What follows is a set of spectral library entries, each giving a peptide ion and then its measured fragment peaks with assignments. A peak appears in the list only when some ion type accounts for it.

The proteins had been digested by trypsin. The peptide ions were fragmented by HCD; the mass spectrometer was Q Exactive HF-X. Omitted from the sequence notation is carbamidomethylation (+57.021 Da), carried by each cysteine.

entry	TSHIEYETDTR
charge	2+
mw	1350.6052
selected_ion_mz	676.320
   Ion m/z  Abundance Annotation
--------------------------------
   110.073         32      imm H
   175.121          4         y1
   189.090          3         b2
   223.159         13 int. HI-CO
   225.101          6    int. SH
   251.154         15    int. HI
   276.170        100         y2
   308.139         22     b3-H2O
   326.150         68         b3
   338.187          7   int. SHI
   362.187          3 int. HIE-H2O
   366.180          3       b6++
   380.198          3   int. HIE
   411.242          7         a4
   439.236         22         b4
   492.247          8         y4
   550.268          3     b5-H2O
   568.280         16         b5
   582.278         60       y9++
   621.292         10         y5
   625.793          8      y10++
   667.319          5    p-H2O++
   731.345          5         b6
   784.357         27         y6
   860.388          4         b7
   895.388          6     y7-H2O
   913.402         68         y7
  1026.488         48         y8
  1076.469         10         b9
  1163.551          4         y9
$$$$
Posterior probability: 99%